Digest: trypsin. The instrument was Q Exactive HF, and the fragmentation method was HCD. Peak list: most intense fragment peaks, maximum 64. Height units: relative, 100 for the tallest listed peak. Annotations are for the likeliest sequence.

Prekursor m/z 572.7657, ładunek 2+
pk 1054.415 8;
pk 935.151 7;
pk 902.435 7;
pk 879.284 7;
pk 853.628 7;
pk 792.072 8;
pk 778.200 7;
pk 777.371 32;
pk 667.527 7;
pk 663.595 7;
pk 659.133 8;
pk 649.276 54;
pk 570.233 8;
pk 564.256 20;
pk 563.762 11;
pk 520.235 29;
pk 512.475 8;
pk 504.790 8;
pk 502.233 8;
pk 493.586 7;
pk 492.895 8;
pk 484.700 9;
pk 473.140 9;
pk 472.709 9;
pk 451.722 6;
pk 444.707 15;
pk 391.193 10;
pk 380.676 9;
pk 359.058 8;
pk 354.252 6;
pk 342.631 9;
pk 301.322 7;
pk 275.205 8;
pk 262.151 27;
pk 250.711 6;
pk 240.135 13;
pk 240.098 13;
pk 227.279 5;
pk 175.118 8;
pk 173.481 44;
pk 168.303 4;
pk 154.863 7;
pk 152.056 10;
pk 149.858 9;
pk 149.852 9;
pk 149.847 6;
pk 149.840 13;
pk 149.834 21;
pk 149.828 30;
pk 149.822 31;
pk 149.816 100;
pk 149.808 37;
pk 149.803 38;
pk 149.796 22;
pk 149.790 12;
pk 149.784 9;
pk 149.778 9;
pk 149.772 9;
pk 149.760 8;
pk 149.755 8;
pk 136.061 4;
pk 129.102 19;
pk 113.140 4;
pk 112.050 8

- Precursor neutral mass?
  Taking the proton mass 1.00728 off the m/z and then multiplying by 2 gives 1143.517 Da.

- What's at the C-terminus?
  That is arginine (R).

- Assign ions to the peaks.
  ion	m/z
y1	175.118
b2	240.098
y2	262.151
y6-NH3 2+	380.676
y3	391.193
y7-NH3 2+	444.707
y4	520.235
prec-H2O 2+	563.762
prec-NH3 2+	564.256
y5	649.276
y6	777.371

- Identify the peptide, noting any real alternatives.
  (-17.03)-QQQKEEESR, probability 99%

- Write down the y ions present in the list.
  y1, y2, y3, y4, y5 and y6.

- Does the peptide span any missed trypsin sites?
  Missed cleavages: 1; C-terminal to K4.

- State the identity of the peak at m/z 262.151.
  The ion y2 accounts for m/z 262.151: the last 2 residues (SR), charge 1+.

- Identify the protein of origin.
  Global transcriptional regulator CodY (codY, T0C4N4), residues 161 to 169.